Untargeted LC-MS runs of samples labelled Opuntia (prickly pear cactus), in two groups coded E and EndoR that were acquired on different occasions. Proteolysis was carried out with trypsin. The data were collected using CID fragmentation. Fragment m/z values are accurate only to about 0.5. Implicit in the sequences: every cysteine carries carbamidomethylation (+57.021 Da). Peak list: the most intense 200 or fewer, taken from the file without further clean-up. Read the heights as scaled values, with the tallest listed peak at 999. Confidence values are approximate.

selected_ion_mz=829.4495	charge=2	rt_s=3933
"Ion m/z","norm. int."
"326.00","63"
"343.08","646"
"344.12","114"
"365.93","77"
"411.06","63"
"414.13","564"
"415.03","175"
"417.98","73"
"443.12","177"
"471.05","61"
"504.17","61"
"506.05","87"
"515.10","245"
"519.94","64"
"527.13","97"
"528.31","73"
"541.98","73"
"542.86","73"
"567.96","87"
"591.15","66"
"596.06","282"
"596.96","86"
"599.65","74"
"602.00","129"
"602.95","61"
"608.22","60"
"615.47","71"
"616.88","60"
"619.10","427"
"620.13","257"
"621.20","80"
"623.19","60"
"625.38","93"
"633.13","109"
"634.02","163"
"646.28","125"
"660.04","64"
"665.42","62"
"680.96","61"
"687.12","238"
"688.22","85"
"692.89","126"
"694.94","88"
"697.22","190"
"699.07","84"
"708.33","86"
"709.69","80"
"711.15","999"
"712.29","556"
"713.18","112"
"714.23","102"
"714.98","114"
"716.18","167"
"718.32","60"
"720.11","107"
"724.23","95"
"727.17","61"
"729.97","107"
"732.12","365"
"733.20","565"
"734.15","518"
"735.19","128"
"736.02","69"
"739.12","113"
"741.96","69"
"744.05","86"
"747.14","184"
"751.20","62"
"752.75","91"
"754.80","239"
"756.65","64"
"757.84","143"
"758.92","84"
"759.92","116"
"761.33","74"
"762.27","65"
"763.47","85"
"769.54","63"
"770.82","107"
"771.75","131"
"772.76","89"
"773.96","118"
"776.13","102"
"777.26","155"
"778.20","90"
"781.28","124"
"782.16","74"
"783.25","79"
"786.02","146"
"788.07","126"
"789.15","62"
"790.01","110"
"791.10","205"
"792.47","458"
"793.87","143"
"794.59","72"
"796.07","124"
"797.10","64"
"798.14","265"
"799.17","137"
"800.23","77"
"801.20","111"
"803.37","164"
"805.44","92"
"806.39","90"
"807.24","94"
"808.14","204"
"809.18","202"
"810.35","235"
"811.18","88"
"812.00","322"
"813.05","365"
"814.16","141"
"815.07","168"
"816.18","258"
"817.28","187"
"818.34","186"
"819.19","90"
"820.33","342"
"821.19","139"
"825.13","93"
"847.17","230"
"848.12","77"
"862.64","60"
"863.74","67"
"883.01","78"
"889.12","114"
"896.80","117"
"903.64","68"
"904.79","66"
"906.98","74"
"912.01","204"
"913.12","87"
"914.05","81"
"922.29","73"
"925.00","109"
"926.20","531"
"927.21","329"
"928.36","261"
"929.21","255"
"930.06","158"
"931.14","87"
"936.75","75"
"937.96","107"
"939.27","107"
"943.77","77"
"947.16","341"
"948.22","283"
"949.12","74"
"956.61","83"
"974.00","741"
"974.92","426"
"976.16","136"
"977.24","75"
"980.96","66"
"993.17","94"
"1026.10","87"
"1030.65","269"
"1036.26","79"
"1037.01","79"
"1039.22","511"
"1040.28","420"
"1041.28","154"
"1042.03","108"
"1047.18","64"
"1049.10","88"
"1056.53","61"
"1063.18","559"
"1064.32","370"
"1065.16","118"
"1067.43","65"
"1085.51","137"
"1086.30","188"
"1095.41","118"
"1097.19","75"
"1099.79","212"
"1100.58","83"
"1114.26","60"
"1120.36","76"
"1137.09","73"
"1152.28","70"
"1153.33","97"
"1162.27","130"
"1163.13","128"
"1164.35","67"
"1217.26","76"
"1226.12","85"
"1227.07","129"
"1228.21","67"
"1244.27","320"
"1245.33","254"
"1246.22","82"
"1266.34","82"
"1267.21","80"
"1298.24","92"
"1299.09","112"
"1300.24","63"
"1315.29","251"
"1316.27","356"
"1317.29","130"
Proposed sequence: DYINIITNPSLAPAR
Conf.: 99%
Modified residues: none
Chemical formula: C74H120N20O23
Precursor mass error: +0.6 ppm
Bonds covered: 9 of 14
Precursor neutral mass: 1656.884 Da
Order taken from the database: D1-I3, P9-S10, P13-R15
Peak identities: 326.00 y3-NH3, 343.08 y3, 414.13 y4, 415.03 y4 iso1, 506.05 b4, 527.13 y5, 591.15 a5, 602.00 b5-NH3, 602.95 b5-NH3 iso1, 619.10 b5, 711.15 y7, 712.29 y7 iso1, 732.12 b6, 816.18 b7-NH3, 820.33 precursor-H2O 2+, 825.13 y8, 926.20 y9, 927.21 y9 iso1, 947.16 b8, 1039.22 y10, 1040.28 y10 iso1, 1114.26 b10-NH3, 1244.27 b11, 1245.33 b11 iso1, 1266.34 y12, 1267.21 y12 iso1